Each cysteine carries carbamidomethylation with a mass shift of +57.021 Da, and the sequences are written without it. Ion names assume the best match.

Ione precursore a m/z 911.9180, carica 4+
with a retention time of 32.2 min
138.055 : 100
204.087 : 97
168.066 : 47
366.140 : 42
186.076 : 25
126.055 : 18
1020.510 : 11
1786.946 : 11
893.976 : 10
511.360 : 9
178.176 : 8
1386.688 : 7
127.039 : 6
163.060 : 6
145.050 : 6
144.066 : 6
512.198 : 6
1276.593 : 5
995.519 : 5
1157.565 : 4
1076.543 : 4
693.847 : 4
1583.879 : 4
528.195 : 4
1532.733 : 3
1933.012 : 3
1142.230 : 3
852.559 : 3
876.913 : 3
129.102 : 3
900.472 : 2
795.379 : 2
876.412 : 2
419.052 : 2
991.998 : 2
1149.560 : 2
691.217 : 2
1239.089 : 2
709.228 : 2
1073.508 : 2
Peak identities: no ion series assigned
Top hit: not identified
Observed mass: 3643.643 Da

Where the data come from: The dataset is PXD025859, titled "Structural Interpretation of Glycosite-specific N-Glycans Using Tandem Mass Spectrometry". The sample: organism: Mus musculus; material: brain; treatment: hexosaminidase. The proteins were cleaved with trypsin. Mass spectrometer: Orbitrap Fusion Lumos. Fragmentation method: HCD.